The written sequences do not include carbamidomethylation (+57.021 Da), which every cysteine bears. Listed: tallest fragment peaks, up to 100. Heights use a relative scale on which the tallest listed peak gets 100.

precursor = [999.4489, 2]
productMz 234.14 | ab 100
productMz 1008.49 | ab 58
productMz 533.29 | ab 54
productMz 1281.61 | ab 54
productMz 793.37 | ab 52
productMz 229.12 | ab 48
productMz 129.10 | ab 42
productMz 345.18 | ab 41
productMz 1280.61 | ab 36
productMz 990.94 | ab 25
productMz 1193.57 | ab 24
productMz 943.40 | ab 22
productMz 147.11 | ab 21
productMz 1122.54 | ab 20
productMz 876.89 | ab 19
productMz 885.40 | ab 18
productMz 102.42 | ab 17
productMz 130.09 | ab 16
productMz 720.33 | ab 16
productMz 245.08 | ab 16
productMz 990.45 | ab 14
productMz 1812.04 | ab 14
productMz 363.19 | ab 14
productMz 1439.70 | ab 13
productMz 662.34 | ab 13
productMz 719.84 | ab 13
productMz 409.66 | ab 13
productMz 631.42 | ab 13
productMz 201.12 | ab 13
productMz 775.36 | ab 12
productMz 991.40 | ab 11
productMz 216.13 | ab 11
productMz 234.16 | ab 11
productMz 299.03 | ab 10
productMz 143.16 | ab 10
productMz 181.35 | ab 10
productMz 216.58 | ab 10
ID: IDESDGTSANSKMEGLESK 99%
PTMs: none
Theoretical neutral mass: 1996.8895 Da
Precursor mass error: -3.1 ppm
Explained intensity: 81%
Protein: Cylicin-1 (CYLC1, P35663)
Residues: 558-576
Species: Homo sapiens
Observed mass: 1996.883 Da
Annotated peaks: 129.10 is y1-H2O | 130.09 is y1-NH3 | 147.11 is y1 | 201.12 is a2 | 216.13 is y2-H2O | 229.12 is b2 | 234.14 is y2 | 245.08 is internal-DE | 345.18 is y3-H2O | 363.19 is y3 | 533.29 is y5 | 662.34 is y6 | 719.84 is y14^2+ | 775.36 is y7-H2O | 793.37 is y7 | 876.89 is y17-NH3^2+ | 885.40 is y17^2+ | 990.45 is precursor-H2O^2+ | 990.94 is precursor-NH3^2+ | 1008.49 is y9 | 1122.54 is y10 | 1193.57 is y11 | 1280.61 is y12 | 1281.61 is y12 isotope

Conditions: The sample derives from Homo sapiens. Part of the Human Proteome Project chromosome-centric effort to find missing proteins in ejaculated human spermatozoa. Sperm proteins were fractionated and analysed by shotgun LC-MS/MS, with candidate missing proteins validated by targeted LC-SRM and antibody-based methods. The sample: material: ejaculated spermatozoa. Protease: trypsin. Note that fragmentation was by HCD.